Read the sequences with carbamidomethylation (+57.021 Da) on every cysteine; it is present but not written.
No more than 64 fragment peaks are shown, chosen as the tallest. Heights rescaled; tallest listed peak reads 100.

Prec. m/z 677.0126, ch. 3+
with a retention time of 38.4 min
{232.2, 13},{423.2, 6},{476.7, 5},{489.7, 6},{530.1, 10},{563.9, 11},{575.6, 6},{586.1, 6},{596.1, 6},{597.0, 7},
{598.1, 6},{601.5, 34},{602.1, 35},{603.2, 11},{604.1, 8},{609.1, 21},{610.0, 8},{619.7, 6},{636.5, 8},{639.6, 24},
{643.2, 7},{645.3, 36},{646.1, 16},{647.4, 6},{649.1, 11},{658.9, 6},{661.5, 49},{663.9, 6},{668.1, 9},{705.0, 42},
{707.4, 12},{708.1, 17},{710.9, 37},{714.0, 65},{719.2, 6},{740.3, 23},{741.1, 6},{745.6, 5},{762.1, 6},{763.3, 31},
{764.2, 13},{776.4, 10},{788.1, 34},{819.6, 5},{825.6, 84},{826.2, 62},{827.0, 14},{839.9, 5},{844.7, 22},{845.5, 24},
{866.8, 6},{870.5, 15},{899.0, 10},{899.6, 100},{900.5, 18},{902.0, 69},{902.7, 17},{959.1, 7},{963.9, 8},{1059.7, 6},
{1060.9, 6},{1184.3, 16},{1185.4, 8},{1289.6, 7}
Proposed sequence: LLNYVHPTFVHVMMDGR 99%
PTMs: none | Chemical formula: C92H141N25O23S2 | Error: +4.2 ppm | Explained intensity: 49% | From protein: Iron-regulated ABC transporter ATPase subunit SufC (C8U37_1126, A0A2T5IIU6) | Precursor neutral mass: 2028.016 Da | Stretches of unproven order: T8-V10, M14-D15, G16-R17
Fragment assignments:
mz,ion
899.6,b15^2
902.0,y15^2
714.0,y12^2
661.5,b11^2
710.9,b12^2
645.3,y11^2
601.5,y15^3
763.3,y13^2
740.3,b6
844.7,y14^2
609.1,y5
708.1,y6
1184.3,b10
232.2,y2
776.4,b13^2
1185.4,b10 isotope
610.0,y5 isotope
1289.6,y11
597.0,y10^2
423.2,y7^2
586.1,b5-NH3
741.1,b6 isotope

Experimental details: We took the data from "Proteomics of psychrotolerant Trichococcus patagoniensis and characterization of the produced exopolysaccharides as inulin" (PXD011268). Organism of origin: Trichococcus patagoniensis. Experimental condition: strain: DSM 18806T; material: cells; treatment: growth at 30 °C; extract: French press lysate, in-gel tryptic digest; fraction: gel slice c. The peptides come from proteins digested with trypsin. Mass spectrometer LTQ Orbitrap, fragmentation CID. MS2 resolution: low (0.5 m/z tolerance).